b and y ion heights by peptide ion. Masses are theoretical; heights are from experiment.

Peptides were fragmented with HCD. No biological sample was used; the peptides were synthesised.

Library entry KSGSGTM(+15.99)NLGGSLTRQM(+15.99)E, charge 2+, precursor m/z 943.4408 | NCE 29
216.134[9] [b2]
273.156[10] [b3]
295.096[13] [y2]
417.209[10] [b5]
423.154[35] [y3]
518.257[16] [b6]
579.255[23] [y4]
665.292[12] [b7]
680.303[25] [y5]
793.387[19] [y6]
796.396[35] [b16^2]
835.877[20] [y16^2]
869.914[30] [b17^2]
880.419[30] [y7]
892.419[30] [b9]
937.441[32] [y8]
994.462[100] [y9]
1093.494[8] [b12]
1107.546[24] [y10]
1221.589[18] [y11]

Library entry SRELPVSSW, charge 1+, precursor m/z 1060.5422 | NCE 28
244.140[7] [b2]
373.183[28] [b3]
379.161[13] [y3]
486.267[29] [b4]
575.282[100] [y5]
682.388[9] [b6]
769.420[9] [b7]
856.452[37] [b8]

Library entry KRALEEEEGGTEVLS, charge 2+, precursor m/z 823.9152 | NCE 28
219.134[10] [y2]
285.203[1] [b2]
318.202[1] [y3]
356.240[1] [b3]
447.245[1] [y4]
469.325[2] [b4]
493.251[1] [b8^2]
521.762[1] [b9^2]
550.273[3] [b10^2]
598.367[5] [b5]
600.796[12] [b11^2]
665.318[86] [b12^2]
714.852[100] [b13^2]
727.410[5] [b6]
771.394[53] [b14^2]
856.452[6] [b7]
985.495[8] [b8]
1042.516[3] [b9]
1099.538[4] [b10]
1200.585[3] [b11]
1329.628[10] [b12]
1428.697[6] [b13]

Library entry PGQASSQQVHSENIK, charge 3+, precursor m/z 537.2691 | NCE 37
147.113[74] [y1]
155.081[72] [b2]
260.197[13] [y2]
283.140[86] [b3]
354.177[33] [b4]
364.190[12] [y6^2]
374.240[20] [y3]
413.725[11] [y7^2]
503.282[11] [y4]
528.241[16] [b6]
585.299[26] [y10^2]
590.314[82] [y5]
628.815[26] [y11^2]
656.300[15] [b7]
664.334[25] [y12^2]
675.805[20] [b13^2]
727.373[100] [y6]
728.363[35] [y13^2]
756.874[17] [y14^2]
784.358[15] [b8]
826.442[40] [y7]
954.500[26] [y8]
1169.591[16] [y10]
1256.623[14] [y11]
1327.660[13] [y12]

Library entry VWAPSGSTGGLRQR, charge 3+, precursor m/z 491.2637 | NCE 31
175.119[3] [y1]
286.155[21] [b2]
303.178[1] [y2]
357.192[3] [b3]
437.746[1] [y8^2]
466.257[4] [y9^2]
509.773[9] [y10^2]
541.277[1] [b5]
558.299[95] [y11^2]
585.307[16] [b12^2]
593.818[100] [y12^2]
686.858[16] [y13^2]

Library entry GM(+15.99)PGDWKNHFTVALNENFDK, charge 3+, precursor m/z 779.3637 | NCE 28
147.113[7] [y1]
205.064[49] [b2]
262.140[7] [y2]
409.208[5] [y3]
520.224[8] [b9^2]
523.251[8] [y4]
593.759[15] [b10^2]
644.282[10] [b11^2]
652.294[4] [y5]
693.817[4] [b12^2]
729.335[5] [b13^2]
766.337[17] [y6]
774.876[3] [y13^2]
838.923[2] [y14^2]
879.421[17] [y7]
931.963[15] [y15^2]
950.458[27] [y8]
989.476[5] [y16^2]
1017.987[7] [y17^2]
1049.526[19] [y9]
1066.513[100] [y18^2]
1150.574[25] [y10]
1297.642[6] [y11]
1548.744[3] [y13]